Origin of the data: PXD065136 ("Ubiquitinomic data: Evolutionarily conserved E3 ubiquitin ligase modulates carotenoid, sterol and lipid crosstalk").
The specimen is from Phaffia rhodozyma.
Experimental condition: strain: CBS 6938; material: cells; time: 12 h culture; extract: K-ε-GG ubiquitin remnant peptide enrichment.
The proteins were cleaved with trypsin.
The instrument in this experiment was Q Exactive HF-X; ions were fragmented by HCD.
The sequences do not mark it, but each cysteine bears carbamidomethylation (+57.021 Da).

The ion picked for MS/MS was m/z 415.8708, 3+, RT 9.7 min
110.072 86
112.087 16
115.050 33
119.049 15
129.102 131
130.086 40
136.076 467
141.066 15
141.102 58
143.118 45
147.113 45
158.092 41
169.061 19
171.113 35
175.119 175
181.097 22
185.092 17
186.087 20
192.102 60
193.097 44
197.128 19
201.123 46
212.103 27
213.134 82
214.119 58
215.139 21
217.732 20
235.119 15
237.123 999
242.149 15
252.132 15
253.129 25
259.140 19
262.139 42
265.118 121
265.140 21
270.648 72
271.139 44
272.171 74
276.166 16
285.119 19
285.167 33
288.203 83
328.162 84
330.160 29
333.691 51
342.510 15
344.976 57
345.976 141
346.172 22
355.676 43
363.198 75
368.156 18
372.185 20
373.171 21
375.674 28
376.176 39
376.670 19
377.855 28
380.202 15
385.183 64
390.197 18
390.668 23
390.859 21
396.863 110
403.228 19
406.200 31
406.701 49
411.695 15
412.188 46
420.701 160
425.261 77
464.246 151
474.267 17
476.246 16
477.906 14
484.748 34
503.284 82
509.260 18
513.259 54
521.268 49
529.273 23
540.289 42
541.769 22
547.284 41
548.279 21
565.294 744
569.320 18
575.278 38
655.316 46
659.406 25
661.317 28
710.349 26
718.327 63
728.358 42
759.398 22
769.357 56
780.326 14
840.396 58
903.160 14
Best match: YK[GG]ANDDHIR
Reliability: 0.99
Modifications: a diglycine remnant of ubiquitin on K2; Formula: C52H80N18O18; Cleavages seen: 8 of 8; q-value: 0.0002; Neutral mass: 1244.591 Da
Explained peaks: 110.072 (imm(H)), 112.087 (imm(R-NH3)), 136.076 (imm(Y)), 158.092 (y1-NH3+), 175.119 (y1+), 213.134 (y3++), 270.648 (y4++), 288.203 (y2+), 328.162 (y5++), 376.176 (y6-H2O++), 376.670 (y6-NH3++), 385.183 (y6++), 411.695 (y7-H2O++), 412.188 (y7-NH3++), 420.701 (y7++), 425.261 (y3+), 540.289 (y4+), 541.769 (y8++), 655.316 (y5+), 769.357 (y6+), 840.396 (y7+)